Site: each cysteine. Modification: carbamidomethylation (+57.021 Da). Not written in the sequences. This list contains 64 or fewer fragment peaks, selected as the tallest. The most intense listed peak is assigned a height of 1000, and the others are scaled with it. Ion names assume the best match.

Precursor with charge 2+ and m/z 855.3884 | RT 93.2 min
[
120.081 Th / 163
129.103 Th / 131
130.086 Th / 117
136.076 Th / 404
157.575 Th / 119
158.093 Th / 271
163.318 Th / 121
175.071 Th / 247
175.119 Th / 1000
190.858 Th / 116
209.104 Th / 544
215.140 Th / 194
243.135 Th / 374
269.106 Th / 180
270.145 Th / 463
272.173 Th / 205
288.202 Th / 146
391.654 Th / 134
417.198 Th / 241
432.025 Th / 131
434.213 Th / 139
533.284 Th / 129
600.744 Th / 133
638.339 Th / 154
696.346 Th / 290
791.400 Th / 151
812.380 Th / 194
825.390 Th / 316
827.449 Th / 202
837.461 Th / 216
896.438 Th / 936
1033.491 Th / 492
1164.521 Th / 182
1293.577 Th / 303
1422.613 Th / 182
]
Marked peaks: y1+ = 175.119, y8+ = 896.438, int(HA) = 209.104, y9+ = 1033.491, b3-H2O+ = 270.145, imm(Y) = 136.076, int(LE) = 243.135, y7+ = 825.390, y11+ = 1293.577, y6+ = 696.346, y1-NH3+ = 158.093, b2+ = 175.071, b4+ = 417.198, int(LE-CO) = 215.140, y12+ = 1422.613, y10+ = 1164.521, int(MH) = 269.106, y4+ = 434.213, y5+ = 533.284
Match: SSLEEMHAEYVGAMR
P(correct): 0.99
Competing matches: n/a
Chemical formula: C71H112N20O25S2; Monoisotopic mass: 1708.7549 Da; Explained intensity: 74%; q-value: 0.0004; Observed mass: 1708.762 Da; Order taken from the database: G12-M14

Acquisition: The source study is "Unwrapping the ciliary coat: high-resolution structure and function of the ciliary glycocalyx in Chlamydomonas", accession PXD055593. The sample analysed here came from Chlamydomonas reinhardtii. Digestion enzyme: trypsin. Instrument and fragmentation method: Q Exactive HF, HCD.